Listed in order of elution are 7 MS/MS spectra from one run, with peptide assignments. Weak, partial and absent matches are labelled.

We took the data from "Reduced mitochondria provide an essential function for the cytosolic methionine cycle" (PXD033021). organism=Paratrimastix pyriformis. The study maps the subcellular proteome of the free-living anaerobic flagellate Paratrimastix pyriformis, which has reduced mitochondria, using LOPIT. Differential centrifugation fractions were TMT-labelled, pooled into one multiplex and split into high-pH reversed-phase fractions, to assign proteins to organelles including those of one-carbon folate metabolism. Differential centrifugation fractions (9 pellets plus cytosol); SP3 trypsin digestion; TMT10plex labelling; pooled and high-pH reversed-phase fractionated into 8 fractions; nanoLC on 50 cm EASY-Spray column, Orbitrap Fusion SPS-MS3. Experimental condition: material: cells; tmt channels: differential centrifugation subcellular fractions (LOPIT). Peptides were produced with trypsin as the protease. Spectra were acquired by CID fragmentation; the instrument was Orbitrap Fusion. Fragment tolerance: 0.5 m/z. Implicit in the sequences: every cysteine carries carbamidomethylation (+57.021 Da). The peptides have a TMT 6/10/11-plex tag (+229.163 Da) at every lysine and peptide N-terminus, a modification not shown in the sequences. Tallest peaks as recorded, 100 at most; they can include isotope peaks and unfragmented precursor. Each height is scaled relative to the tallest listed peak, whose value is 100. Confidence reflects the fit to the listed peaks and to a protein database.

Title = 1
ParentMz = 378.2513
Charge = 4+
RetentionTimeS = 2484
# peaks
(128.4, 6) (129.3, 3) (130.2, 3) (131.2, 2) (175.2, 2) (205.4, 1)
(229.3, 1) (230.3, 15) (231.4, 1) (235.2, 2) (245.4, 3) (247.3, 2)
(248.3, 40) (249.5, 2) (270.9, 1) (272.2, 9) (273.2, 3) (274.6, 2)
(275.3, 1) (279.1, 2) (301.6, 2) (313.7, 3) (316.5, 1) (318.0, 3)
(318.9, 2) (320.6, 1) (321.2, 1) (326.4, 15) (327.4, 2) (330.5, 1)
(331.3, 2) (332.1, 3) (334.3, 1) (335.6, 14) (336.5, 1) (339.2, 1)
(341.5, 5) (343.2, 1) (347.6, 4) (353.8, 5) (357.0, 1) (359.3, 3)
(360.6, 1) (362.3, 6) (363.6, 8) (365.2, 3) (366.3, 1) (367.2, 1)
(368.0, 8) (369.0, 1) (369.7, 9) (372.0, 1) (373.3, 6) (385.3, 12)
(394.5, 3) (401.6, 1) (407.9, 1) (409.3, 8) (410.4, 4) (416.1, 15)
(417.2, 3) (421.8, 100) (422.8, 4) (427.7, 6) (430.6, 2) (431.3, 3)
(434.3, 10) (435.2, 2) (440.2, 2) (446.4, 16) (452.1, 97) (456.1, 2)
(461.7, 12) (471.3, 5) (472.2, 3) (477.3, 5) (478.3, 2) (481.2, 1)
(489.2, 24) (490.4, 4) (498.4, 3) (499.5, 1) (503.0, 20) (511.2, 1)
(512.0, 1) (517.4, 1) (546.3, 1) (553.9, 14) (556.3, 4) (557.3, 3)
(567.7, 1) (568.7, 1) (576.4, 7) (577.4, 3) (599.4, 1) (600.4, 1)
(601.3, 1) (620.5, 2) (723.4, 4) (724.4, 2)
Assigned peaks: none made
Putative peptide: unassigned

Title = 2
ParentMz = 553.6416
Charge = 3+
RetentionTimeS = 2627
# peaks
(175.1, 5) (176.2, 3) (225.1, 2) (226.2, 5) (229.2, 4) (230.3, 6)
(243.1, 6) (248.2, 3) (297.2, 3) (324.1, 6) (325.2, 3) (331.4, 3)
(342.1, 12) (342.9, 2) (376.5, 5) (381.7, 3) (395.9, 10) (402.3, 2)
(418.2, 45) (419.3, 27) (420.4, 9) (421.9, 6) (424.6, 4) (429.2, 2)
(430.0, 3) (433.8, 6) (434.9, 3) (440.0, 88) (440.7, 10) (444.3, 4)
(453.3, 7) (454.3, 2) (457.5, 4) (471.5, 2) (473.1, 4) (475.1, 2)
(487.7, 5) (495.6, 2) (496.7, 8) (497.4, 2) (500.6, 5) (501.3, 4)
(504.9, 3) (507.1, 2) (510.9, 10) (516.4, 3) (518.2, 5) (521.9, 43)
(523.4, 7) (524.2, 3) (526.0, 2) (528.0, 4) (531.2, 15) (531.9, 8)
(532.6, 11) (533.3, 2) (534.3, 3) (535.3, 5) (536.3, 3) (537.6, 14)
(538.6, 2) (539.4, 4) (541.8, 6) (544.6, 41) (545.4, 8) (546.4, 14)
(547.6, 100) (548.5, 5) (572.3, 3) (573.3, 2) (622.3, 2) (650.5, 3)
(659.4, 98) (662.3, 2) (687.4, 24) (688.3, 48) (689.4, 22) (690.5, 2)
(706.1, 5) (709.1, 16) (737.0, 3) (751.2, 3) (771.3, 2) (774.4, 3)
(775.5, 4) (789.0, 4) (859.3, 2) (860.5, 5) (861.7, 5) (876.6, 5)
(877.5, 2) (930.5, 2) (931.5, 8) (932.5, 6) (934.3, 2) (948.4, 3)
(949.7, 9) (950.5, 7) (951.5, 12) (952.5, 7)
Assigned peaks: none made
Putative peptide: unassigned

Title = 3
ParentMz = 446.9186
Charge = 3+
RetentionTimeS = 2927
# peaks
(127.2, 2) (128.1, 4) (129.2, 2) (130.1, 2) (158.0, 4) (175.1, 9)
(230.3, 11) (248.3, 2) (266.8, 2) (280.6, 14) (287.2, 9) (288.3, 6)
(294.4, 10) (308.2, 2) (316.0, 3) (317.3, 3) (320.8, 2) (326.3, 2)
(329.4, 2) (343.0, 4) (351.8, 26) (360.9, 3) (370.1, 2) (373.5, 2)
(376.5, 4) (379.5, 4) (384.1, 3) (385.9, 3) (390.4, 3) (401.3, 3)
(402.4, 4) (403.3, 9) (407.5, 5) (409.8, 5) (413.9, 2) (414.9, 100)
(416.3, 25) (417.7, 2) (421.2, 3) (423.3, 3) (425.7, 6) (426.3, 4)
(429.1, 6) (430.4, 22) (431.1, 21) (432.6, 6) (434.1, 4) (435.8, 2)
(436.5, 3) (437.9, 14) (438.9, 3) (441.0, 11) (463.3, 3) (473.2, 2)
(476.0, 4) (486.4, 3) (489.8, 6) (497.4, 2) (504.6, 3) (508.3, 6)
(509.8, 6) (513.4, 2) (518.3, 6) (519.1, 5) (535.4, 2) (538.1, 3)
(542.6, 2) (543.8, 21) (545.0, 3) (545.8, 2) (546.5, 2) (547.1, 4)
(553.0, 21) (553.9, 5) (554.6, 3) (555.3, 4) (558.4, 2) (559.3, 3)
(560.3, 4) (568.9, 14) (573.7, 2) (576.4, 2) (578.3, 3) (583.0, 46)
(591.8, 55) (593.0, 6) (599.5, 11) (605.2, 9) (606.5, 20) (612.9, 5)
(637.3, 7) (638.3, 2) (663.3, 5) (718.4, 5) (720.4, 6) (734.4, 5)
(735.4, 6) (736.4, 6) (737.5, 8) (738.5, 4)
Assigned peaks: 175.1 -> y1 | 287.2 -> y2-NH3 | 294.4 -> b1 2+ | 351.8 -> b2 2+ | 416.3 -> b3 2+ | 441.0 -> precursor-H2O 3+ | 508.3 -> y4 | 583.0 -> b6 2+ | 637.3 -> y5 | 638.3 -> y5 iso1
Putative peptide: KDEFGER, highly likely
Monoisotopic mass: 1337.7345 Da
Cleavages seen: 4 of 6
Protein match: tRNAHis guanylyltransferase (PAPYR_2326, A0ABQ8UR26)
Position in protein: 6-12

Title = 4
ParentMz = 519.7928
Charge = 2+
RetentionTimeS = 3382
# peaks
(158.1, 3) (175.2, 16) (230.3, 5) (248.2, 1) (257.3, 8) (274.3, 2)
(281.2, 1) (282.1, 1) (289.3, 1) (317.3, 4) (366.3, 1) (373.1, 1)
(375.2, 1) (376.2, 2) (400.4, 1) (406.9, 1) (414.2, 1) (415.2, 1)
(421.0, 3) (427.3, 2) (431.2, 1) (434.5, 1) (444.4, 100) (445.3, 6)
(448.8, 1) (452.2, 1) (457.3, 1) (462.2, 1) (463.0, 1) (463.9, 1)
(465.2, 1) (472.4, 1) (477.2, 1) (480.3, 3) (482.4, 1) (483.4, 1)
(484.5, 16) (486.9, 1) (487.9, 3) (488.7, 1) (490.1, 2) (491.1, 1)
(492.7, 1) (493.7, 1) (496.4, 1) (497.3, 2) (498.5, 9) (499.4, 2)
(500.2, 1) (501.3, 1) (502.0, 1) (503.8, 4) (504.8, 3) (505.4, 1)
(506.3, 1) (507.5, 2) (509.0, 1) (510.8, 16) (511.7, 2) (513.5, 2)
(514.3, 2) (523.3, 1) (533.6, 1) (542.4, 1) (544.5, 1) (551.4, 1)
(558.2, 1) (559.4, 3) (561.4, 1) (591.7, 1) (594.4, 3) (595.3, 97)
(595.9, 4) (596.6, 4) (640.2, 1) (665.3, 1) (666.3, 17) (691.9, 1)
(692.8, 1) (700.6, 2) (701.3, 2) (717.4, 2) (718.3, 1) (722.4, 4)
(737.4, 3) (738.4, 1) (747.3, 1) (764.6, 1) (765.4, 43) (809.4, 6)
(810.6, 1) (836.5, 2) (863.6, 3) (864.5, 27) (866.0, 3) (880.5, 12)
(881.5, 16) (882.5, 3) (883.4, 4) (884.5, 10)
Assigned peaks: 158.1 -> y1-NH3 | 175.2 -> y1 | 257.3 -> y2-NH3 | 317.3 -> b1 | 510.8 -> precursor-H2O 2+ | 666.3 -> b4 | 722.4 -> y6 | 765.4 -> b5 | 864.5 -> b6
Putative peptide: SFSDVVR, more likely than not

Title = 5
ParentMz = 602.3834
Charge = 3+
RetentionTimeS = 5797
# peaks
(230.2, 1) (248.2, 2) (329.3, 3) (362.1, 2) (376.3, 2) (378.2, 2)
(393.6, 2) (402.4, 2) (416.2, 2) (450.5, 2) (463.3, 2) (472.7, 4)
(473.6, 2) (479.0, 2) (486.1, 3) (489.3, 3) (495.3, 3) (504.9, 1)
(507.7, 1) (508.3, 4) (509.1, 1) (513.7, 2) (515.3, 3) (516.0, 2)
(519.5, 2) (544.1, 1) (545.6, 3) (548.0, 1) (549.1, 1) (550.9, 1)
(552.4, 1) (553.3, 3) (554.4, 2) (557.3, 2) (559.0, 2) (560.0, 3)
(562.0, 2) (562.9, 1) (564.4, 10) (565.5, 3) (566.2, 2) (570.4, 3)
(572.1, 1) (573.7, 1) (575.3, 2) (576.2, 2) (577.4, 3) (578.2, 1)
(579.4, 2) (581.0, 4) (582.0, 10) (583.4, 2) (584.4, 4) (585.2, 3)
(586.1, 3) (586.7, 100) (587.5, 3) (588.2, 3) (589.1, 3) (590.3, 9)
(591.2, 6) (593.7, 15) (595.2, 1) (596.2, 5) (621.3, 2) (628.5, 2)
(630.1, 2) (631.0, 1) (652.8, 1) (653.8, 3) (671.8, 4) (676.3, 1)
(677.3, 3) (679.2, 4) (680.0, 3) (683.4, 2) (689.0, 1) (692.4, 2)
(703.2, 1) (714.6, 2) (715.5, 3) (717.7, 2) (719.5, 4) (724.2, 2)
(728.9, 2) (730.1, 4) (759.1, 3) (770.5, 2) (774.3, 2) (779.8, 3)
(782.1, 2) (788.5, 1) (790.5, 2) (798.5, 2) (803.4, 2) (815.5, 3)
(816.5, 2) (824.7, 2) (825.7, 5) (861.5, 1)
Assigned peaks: 376.3 -> y1 | 564.4 -> y3 | 565.5 -> y3 iso1
Putative peptide: DKELAILTSK, highly likely
Monoisotopic mass: 1804.1278 Da
Cleavages seen: 2 of 9
Protein match: Flagellar outer dynein arm-docking complex protein 1 (PAPYR_311, A0ABQ8UVE0)
Position in protein: 156-165

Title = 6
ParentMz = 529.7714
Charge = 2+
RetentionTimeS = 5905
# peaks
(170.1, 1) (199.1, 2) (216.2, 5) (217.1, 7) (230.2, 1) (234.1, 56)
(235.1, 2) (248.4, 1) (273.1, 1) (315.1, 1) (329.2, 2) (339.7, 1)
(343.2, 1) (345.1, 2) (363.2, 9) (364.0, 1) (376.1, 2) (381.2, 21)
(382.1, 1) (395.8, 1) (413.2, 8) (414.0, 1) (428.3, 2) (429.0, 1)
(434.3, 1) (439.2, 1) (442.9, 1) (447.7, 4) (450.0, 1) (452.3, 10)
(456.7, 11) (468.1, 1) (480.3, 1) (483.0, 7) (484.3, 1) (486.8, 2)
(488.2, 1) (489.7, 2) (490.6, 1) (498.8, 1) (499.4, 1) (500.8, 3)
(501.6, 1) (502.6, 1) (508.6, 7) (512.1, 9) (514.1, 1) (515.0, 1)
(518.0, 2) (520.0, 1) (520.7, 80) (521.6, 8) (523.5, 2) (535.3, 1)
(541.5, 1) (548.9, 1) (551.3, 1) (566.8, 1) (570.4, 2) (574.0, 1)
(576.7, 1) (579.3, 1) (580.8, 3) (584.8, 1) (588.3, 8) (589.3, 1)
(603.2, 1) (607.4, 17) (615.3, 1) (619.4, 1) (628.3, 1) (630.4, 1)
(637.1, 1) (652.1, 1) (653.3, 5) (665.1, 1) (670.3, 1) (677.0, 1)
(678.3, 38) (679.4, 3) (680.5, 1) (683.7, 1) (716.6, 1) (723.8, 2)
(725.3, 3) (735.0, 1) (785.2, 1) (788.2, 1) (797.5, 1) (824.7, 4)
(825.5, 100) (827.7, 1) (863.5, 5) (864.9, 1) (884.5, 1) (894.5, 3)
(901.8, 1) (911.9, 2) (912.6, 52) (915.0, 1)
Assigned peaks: none made
Putative peptide: no confident match

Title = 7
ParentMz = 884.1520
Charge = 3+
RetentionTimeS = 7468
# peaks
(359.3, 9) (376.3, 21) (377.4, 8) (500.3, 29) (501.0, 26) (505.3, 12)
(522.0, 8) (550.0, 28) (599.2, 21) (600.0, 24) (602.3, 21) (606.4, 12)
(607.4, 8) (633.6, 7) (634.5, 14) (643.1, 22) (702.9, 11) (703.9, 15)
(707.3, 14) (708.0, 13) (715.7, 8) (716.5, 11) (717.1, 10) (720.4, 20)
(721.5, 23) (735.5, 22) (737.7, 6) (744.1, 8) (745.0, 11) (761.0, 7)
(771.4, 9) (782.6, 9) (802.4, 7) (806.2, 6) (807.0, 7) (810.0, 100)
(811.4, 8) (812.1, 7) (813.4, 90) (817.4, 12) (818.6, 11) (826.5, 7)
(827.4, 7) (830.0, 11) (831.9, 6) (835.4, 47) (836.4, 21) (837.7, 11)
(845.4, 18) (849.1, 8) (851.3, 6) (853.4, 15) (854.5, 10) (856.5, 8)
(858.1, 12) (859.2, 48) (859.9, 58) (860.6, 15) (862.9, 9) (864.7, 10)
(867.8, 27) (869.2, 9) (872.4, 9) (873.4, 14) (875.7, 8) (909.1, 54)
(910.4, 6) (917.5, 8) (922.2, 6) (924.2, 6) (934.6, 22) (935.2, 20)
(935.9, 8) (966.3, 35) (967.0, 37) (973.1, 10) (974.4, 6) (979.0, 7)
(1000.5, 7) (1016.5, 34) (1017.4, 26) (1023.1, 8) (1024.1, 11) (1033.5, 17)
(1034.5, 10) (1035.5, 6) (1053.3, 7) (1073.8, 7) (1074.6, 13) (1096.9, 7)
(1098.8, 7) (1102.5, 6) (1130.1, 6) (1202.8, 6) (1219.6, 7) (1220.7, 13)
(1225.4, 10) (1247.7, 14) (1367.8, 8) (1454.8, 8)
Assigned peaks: 359.3 -> y1-NH3 | 376.3 -> y1 | 500.3 -> b7 2+ | 505.3 -> y2 | 550.0 -> b8 2+ | 606.4 -> y3 | 643.1 -> b10 2+ | 716.5 -> b11 2+ | 720.4 -> y4 | 745.0 -> b12 2+ | 771.4 -> b5 | 817.4 -> y5-H2O or y13-H2O 2+ | 826.5 -> y13 2+ | 835.4 -> y5 | 836.4 -> y5 iso1 | 859.2 -> b14 2+ | 917.5 -> y6-NH3 | 934.6 -> y6 | 966.3 -> b16 2+ | 967.0 -> y16-H2O 2+ | 1016.5 -> y7-NH3 | 1017.4 -> y7-NH3 iso1 | 1023.1 -> b17 2+ | 1033.5 -> y7 | 1034.5 -> y7 iso1 | 1073.8 -> b18 2+ | 1098.8 -> b8 | 1219.6 -> y9
Putative peptide: RSNIALDVVSFGEVVDNTEK, almost certain
Monoisotopic mass: 2649.4379 Da
Cleavages seen: 13 of 19
Protein match: 26S proteasome non-ATPase regulatory subunit 4 (PAPYR_1174, A0ABQ8USA9)
Position in protein: 306-325